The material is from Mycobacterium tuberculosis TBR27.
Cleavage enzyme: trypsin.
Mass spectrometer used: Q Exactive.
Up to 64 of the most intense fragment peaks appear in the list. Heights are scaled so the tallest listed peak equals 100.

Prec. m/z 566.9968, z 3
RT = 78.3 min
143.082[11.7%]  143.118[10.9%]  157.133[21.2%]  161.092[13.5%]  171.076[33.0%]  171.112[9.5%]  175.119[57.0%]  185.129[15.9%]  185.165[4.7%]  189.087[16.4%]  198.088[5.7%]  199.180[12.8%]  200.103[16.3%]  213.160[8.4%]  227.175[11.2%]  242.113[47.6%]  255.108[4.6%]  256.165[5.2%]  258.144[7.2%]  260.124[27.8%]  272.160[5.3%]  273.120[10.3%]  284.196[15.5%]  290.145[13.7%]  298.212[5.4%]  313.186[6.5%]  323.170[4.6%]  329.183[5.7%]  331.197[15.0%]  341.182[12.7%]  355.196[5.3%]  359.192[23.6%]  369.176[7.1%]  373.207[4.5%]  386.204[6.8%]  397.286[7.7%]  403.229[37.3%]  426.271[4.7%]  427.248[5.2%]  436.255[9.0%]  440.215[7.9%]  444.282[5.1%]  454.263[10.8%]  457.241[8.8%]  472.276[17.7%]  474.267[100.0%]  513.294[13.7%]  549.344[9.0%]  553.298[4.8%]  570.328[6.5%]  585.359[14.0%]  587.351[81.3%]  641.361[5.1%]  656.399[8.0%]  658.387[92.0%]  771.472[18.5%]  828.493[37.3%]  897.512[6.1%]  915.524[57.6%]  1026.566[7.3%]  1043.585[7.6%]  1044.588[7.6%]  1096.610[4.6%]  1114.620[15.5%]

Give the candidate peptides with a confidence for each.
STAVLLAQSGLALALDR, 0.99

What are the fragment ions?
m/z 143.118: internal AV-CO
m/z 157.133: internal LA-CO
m/z 161.092: a2
m/z 171.076: b2-H2O
m/z 171.112: internal AV
m/z 175.119: y1
m/z 185.129: internal LA
m/z 185.165: internal VL-CO
m/z 189.087: b2
m/z 199.180: internal LL-CO
m/z 200.103: internal AQ
m/z 213.160: internal VL
m/z 227.175: internal LL
m/z 242.113: b3-H2O
m/z 256.165: internal ALA
m/z 258.144: internal SGL
m/z 260.124: b3
m/z 272.160: internal TAV
m/z 273.120: y2-NH3
m/z 284.196: internal AVL
m/z 290.145: y2
m/z 298.212: internal LLA
m/z 313.186: internal LAQ
m/z 329.183: internal SGLA
m/z 331.197: a4
m/z 341.182: b4-H2O
m/z 359.192: b4
m/z 386.204: y3-NH3
m/z 397.286: internal AVLL
m/z 403.229: y3
m/z 426.271: internal LLAQ
m/z 444.282: a5
m/z 454.263: b5-H2O
m/z 457.241: y4-NH3
m/z 472.276: b5
m/z 474.267: y4
m/z 513.294: y10-H2O^2
m/z 570.328: y5-NH3
m/z 585.359: b6
m/z 587.351: y5
m/z 641.361: y6-NH3
m/z 656.399: b7
m/z 658.387: y6
m/z 771.472: y7
m/z 828.493: y8
m/z 897.512: y9-H2O
m/z 915.524: y9
m/z 1043.585: y10
m/z 1044.588: y10 M+1
m/z 1096.610: y11-H2O
m/z 1114.620: y11

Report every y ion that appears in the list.
y1, y2, y3, y4, y5, y6, y7, y8, y9, y10 and y11.